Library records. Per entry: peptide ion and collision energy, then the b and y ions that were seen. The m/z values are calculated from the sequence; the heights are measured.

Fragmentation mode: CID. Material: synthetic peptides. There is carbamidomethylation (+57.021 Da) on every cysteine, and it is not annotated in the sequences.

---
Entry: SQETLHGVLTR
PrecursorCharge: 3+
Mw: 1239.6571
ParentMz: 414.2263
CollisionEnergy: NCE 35
mz_values: [852.421,795.484,753.353,696.331,682.399,577.320,559.272,545.341,533.780,513.291,488.319,483.256,448.769,446.188,426.714,398.245,389.251,377.180,348.669,345.140,341.703,276.167,244.663,216.098,195.129,175.119]
intensity_values: [0.01,0.01,0.01,0.01,0.01,0.02,0.01,0.04,0.01,1.00,0.01,0.01,0.07,0.01,0.01,0.03,0.03,0.01,0.02,0.01,0.03,0.01,0.01,0.13,0.01,0.01]
assignment: ["b8","y7","b7","b6","y6","y10^2+","b5","y5","b10^2+","y9^2+","y4","b9^2+","y8^2+","b4","b8^2+","y7^2+","y3","b7^2+","b6^2+","b3","y6^2+","y2","y4^2+","b2","y3^2+","y1"]

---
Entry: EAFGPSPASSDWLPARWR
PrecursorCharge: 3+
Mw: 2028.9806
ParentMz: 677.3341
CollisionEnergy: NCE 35
mz_values: [1345.606,1232.522,1186.612,1046.443,984.553,950.976,931.416,928.442,915.458,844.384,841.924,835.402,813.413,798.473,764.886,757.352,721.370,685.389,637.325,593.809,589.262,588.336,550.293,517.299,502.230,492.780,405.177,399.740,361.198,348.155,343.198,294.672,259.153,201.087]
intensity_values: [0.01,0.01,0.01,0.01,0.01,0.04,0.01,0.02,0.28,0.02,0.72,0.01,1.00,0.01,0.12,0.01,0.86,0.01,0.11,0.03,0.01,0.01,0.02,0.01,0.01,0.08,0.02,0.01,0.01,0.03,0.02,0.01,0.01,0.01]
assignment: ["b13","b12","y9","b11","y7","y17^2+","b10","b17^2+","y16^2+","b9","y15^2+","b16^2+","y14^2+","y6","y13^2+","b8","y12^2+","y5","y10^2+","y9^2+","b6","y4","y8^2+","y3","b5","y7^2+","b4","y6^2+","y2","b3","y5^2+","y4^2+","y3^2+","b2"]

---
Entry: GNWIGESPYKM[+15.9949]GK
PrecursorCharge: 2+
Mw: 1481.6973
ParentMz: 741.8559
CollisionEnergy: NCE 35
mz_values: [1336.599,1311.640,1279.578,1132.542,1125.561,1012.477,1004.447,955.455,826.413,744.331,713.345,668.803,657.299,656.324,642.328,640.292,566.775,563.284,528.257,506.742,479.265,478.231,471.235,370.194,358.151,351.170]
intensity_values: [0.03,0.02,0.03,0.03,0.17,1.00,0.02,0.11,0.37,0.01,0.20,0.06,0.15,0.30,0.05,0.12,0.01,0.18,0.05,0.05,0.08,0.01,0.11,0.01,0.41,0.10]
assignment: ["b12","y11","b11","b10","y10","y9","b9","y8","y7","b7","y12^2+","b12^2+","b6","y11^2+","y5","b11^2+","b10^2+","y10^2+","b5","y9^2+","y4","y8^2+","b4","y6^2+","b3","y3"]

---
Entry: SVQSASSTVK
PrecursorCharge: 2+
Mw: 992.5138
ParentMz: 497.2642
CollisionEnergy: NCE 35
mz_values: [906.489,847.416,807.421,748.347,679.362,647.299,592.330,560.267,521.293,473.235,453.748,434.261,404.214,402.198,347.229,340.185,315.166,261.150,246.181,187.108,147.113]
intensity_values: [0.01,0.29,0.42,0.07,0.37,0.07,0.13,0.07,0.24,0.13,0.07,0.11,1.00,0.08,0.05,0.01,0.12,0.05,0.06,0.15,0.06]
assignment: ["y9","b9","y8","b8","y7","b7","y6","b6","y5","b5","y9^2+","y4","y8^2+","b4","y3","y7^2+","b3","y5^2+","y2","b2","y1"]

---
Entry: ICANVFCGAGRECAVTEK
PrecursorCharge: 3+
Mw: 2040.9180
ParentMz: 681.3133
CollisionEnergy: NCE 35
mz_values: [1337.594,1335.593,1206.551,1177.563,1120.542,1050.450,1049.504,993.428,992.483,964.924,948.414,922.391,884.909,883.892,865.370,849.390,836.382,833.368,792.369,783.834,748.316,742.835,707.339,705.339,668.300,603.779,589.285,560.774,558.270,547.309,525.256,496.745,476.271,459.202,377.203,354.173,345.159,276.155,274.158,274.122]
intensity_values: [0.01,0.01,0.01,0.01,0.01,0.01,0.01,0.01,0.01,0.25,0.01,0.01,1.00,0.01,0.01,0.24,0.01,0.01,0.09,0.01,0.01,0.30,0.01,0.01,0.02,0.04,0.04,0.22,0.03,0.01,0.02,0.01,0.01,0.01,0.01,0.01,0.02,0.01,0.05,0.05]
assignment: ["y12","b12","b11","y11","y10","b10","y9","b9","y8","y17^2+","b17^2+","b8","y16^2+","b16^2+","b7","y15^2+","y7","b15^2+","y14^2+","b14^2+","b13^2+","y13^2+","y6","b6","b12^2+","b11^2+","y11^2+","y10^2+","b5","y5","y9^2+","y8^2+","y4","b4","y3","y6^2+","b3","y2","y5^2+","b2"]

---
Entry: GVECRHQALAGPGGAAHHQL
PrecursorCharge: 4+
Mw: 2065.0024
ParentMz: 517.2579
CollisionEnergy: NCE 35
mz_values: [1179.569,1128.591,1122.547,1051.510,1015.507,967.961,955.464,944.470,938.426,903.932,890.942,887.448,867.389,835.402,790.395,766.873,739.330,733.374,731.354,695.836,676.353,670.334,667.325,664.347,638.814,605.315,602.271,600.318,594.297,590.288,564.799,561.777,557.271,534.278,526.259,511.584,508.257,487.905,472.738,469.717,464.226,446.170,445.219,444.228,443.234,434.198,426.212,400.548,397.219,393.861,376.868,370.169,367.191,351.175,339.174,338.680,315.495,313.480,303.161,296.488,289.801,286.140,267.643,264.137,260.160,245.130,226.122,202.443,199.113,157.097]
intensity_values: [0.02,0.01,0.01,0.02,0.02,0.01,0.01,0.03,0.01,0.02,0.02,0.05,0.01,0.32,0.13,0.22,0.16,0.08,0.59,0.98,0.08,0.01,0.20,0.07,0.02,0.21,0.05,0.22,0.42,1.00,0.29,0.21,0.13,0.22,0.20,0.03,0.80,0.18,0.33,0.49,0.30,0.13,0.17,0.25,0.06,0.45,0.05,0.03,0.12,0.03,0.04,0.10,0.10,0.01,0.10,0.10,0.03,0.02,0.12,0.02,0.03,0.01,0.10,0.01,0.06,0.02,0.01,0.01,0.01,0.05]
assignment: ["b11","y12","b10","b9","y11","b19^2+","y18^2+","y10","b8","b18^2+","y17^2+","y9","b7","b17^2+","y8","b16^2+","b6","y7","b15^2+","b14^2+","y6","y19^3+","b13^2+","y14^2+","b12^2+","y5","b5","y13^2+","y17^3+","b11^2+","y12^2+","b10^2+","b17^3+","y4","b9^2+","b16^3+","y11^2+","b15^3+","y10^2+","b8^2+","b14^3+","b4","b13^3+","y9^2+","y14^3+","b7^2+","b12^3+","y13^3+","y3","b11^3+","y12^3+","b6^2+","y7^2+","b9^3+","y11^3+","y6^2+","y10^3+","b8^3+","y5^2+","y9^3+","b7^3+","b3","y4^2+","y8^3+","y2","y7^3+","y6^3+","y5^3+","y3^2+","b2"]

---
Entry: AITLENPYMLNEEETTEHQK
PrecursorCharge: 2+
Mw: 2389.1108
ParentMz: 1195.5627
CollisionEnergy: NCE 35
mz_values: [1991.865,1978.895,1862.823,1748.805,1748.780,1651.727,1647.757,1518.714,1488.663,1389.672,1357.623,1260.629,1244.539,1160.044,1146.586,1130.496,1122.510,1103.502,1058.481,1052.978,1033.502,1001.453,996.436,931.915,902.462,874.893,872.411,826.367,744.835,743.368,739.398,679.315,642.346,642.321,622.773,541.273,528.303,412.230,399.260]
intensity_values: [0.06,0.02,0.33,1.00,1.00,0.09,0.06,0.03,0.31,0.09,0.47,0.04,0.52,0.05,0.13,0.30,0.07,0.29,0.01,0.15,0.18,0.20,0.07,0.38,0.10,0.19,0.13,0.01,0.02,0.09,0.04,0.02,0.12,0.12,0.01,0.05,0.06,0.05,0.01]
assignment: ["y16","b17","y15","b15","y14","y13","b14","b13","y12","b12","y11","b11","y10","y19^2+","b10","y9","b19^2+","y18^2+","b18^2+","y17^2+","b9","y8","y16^2+","y15^2+","b8","y14^2+","y7","y13^2+","y12^2+","y6","b7","y11^2+","b6","y5","y10^2+","y4","b5","y3","b4"]

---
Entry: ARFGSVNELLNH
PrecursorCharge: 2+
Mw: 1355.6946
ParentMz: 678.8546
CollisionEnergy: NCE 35
mz_values: [1201.632,1129.564,1087.589,982.495,974.505,925.474,861.421,838.442,739.373,732.379,643.336,625.330,618.336,601.320,565.285,544.298,519.267,496.288,491.751,487.756,463.241,432.235,431.214,419.725,383.204,375.214,270.120,228.146]
intensity_values: [0.93,0.09,1.00,0.02,0.44,0.02,0.39,0.02,0.08,0.08,0.02,0.05,0.11,0.05,0.02,0.04,0.03,0.16,0.01,0.06,0.01,0.03,0.04,0.01,0.13,0.02,0.26,0.03]
assignment: ["b11","y10","b10","y9","b9","y8","b8","y7","y6","b7","y11^2+","y5","b6","b11^2+","y10^2+","b10^2+","b5","y4","y9^2+","b9^2+","y8^2+","b4","b8^2+","y7^2+","y3","b3","y2","b2"]